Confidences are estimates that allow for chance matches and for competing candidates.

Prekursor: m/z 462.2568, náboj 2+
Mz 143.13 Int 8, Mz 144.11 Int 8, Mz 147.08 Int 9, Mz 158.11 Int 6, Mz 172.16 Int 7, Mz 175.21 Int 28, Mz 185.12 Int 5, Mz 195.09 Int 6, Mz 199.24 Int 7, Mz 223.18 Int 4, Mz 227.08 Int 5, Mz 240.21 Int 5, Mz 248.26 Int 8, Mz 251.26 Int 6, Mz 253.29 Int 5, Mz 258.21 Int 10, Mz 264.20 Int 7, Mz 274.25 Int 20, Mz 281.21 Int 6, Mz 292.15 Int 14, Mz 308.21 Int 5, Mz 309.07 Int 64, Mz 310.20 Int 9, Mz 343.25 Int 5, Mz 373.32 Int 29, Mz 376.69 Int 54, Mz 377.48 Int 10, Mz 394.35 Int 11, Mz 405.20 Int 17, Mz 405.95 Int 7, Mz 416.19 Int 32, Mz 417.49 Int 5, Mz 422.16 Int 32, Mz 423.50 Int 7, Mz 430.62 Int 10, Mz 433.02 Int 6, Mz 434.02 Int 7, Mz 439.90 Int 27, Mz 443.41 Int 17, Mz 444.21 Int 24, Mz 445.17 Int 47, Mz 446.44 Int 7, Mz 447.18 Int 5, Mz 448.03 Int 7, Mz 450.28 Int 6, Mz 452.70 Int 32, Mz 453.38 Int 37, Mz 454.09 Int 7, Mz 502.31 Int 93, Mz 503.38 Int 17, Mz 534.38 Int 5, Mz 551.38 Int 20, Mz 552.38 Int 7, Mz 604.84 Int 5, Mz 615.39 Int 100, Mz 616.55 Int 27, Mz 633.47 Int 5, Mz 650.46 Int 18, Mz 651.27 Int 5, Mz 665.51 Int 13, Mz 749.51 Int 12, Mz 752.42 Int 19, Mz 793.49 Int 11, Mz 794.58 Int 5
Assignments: 158.11 [y1-NH3], 172.16 [b2], 175.21 [y1], 274.25 [y2], 281.21 [a3], 309.07 [b3], 373.32 [y3], 376.69 [y6++], 422.16 [b4], 453.38 [precursor-H2O++], 502.31 [y4], 503.38 [y4 isotope], 551.38 [b5], 552.38 [b5 isotope], 615.39 [y5], 616.55 [y5 isotope], 650.46 [b6], 651.27 [b6 isotope], 749.51 [b7], 752.42 [y6]
Best match: (cam)-GGHLEVVR
Reliability: 75%
Measured neutral mass: 922.499 Da

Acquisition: Taxonomy: Mus musculus. The sample: strain: C57BL/6J; material: soleus muscle; treatment: spaceflight. The peptides come from proteins digested with trypsin. Spectrometer: LTQ Orbitrap Elite. Fragment m/z values are accurate only to about 0.5.